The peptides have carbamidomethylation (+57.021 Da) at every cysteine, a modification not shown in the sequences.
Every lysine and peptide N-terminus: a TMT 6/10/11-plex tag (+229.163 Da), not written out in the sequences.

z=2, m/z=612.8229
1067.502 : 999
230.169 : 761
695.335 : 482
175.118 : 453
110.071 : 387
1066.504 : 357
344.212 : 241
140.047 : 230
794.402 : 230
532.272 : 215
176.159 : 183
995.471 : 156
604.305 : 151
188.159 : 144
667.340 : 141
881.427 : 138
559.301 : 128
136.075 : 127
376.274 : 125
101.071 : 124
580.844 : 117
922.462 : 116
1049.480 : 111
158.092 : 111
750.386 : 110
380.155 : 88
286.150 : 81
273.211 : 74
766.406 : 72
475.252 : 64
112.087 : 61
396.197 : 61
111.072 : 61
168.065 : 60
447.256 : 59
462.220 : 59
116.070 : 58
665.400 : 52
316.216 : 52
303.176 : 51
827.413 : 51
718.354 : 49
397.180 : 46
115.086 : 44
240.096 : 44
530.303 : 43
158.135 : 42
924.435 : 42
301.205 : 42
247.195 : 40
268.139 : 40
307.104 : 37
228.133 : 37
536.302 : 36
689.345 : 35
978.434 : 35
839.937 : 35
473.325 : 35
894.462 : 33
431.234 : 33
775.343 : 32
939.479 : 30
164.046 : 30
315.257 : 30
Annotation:
- 101.07: immonium Q
- 112.09: immonium R-NH3
- 136.08: immonium Y
- 158.09: y1-NH3
- 175.12: y1
- 230.17: cleaved tag
- 286.15: y2-NH3
- 303.18: y2
- 316.22: a1
- 344.21: b1
- 431.23: y3
- 447.26: a2
- 475.25: b2
- 530.30: y4
- 532.27: b3
- 604.31: p-NH3++
- 667.34: a4
- 695.34: b4
- 750.39: y6
- 766.41: a5
- 794.40: b5
- 881.43: y7
- 894.46: a6
- 922.46: b6
Putative peptide: NMGYVQQR (prob. 99%)
Chemical formula: C49[13C]4H86N15[15N]O15S
Matched intensity: 48%
Cleavages seen: 7 of 7
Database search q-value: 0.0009
Source protein: Mitotic checkpoint protein BUB3 (NEMVEDRAFT_v1g226653, A7RYP7)
Residues: 168-175
Species: Nematostella vectensis
Order not fixed by the main ion series: none

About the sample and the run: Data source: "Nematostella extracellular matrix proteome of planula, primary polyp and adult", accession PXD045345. The specimen is from Nematostella vectensis. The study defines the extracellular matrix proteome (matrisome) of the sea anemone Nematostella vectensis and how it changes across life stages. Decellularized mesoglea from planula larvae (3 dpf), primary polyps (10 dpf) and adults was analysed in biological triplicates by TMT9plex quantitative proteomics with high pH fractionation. Sample details: material: decellularized mesoglea (extracellular matrix). Cleavage enzyme: trypsin. Which instrument? Q Exactive.